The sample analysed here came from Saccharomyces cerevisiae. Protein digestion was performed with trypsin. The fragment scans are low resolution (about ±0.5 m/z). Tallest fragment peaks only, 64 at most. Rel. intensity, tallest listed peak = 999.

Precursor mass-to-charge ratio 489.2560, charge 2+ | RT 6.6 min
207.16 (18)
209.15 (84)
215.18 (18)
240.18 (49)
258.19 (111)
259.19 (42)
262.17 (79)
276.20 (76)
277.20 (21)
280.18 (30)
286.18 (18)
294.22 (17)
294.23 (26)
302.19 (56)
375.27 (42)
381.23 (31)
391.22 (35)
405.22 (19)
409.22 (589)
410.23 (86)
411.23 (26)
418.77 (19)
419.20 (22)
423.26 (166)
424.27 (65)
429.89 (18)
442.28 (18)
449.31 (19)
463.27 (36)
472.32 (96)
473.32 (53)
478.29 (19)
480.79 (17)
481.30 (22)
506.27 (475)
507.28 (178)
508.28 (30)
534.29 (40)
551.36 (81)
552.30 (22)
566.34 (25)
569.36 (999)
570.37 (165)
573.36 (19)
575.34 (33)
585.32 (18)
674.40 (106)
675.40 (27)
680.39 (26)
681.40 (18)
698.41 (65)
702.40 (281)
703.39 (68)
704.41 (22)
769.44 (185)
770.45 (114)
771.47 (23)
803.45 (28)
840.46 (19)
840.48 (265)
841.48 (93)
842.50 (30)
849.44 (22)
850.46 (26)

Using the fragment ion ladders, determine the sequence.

For the precursor at m/z 489.2560 in charge state 2+, the neutral mass is 976.497 Da.

y series | from C-terminus | start H2O + H+ (19.018):
y2 276.20: +257.18 = a gap that fits A + W, or C(+57.02) + P, or E + K/Q, or R + T (order open)
y3 375.27: +99.07 = V
y4 472.32: +97.05 = P
y5 569.36: +97.04 = P
y6 698.41: +129.05 = E
y7 769.44: +71.03 = A
y8 840.48: +71.04 = A
MH+ exceeds the last y ion by 137.02, corresponding to H

b ladder (N-terminus first), start = proton (1.007):
b2 209.15: +208.14 = a gap that fits A + H (order open)
b3 280.18: +71.03 = A
b4 409.22: +129.04 = E
b5 506.27: +97.05 = P
b7 702.40: +196.13 = a gap that fits P + V (order open)
Between the last b ion and the whole peptide (MH+ - H2O): 257.09 = a gap that fits A + W, or C(+57.02) + P, or E + K/Q, or R + T (order open)

Sequence with mass gaps: HAAEPPV<257.18>.

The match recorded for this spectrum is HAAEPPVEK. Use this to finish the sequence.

The gap of 257.18 is EK, calculated 257.138.
Total: 976.498 Da calculated, 976.497 Da from the precursor.

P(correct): 99%
Assignments: 209.15 -> b2; 258.19 -> y2-H2O; 262.17 -> b3-H2O; 276.20 -> y2; 280.18 -> b3; 375.27 -> y3; 381.23 -> a4; 391.22 -> b4-H2O; 409.22 -> b4; 410.23 -> b4 isotope; 472.32 -> y4; 506.27 -> b5; 507.28 -> b5 isotope; 551.36 -> y5-H2O; 569.36 -> y5; 570.37 -> y5 isotope; 575.34 -> a6; 585.32 -> b6-H2O; 674.40 -> a7; 680.39 -> y6-H2O; 698.41 -> y6; 702.40 -> b7; 703.39 -> b7 isotope; 769.44 -> y7; 770.45 -> y7 isotope; 803.45 -> a8; 840.48 -> y8; 841.48 -> y8 isotope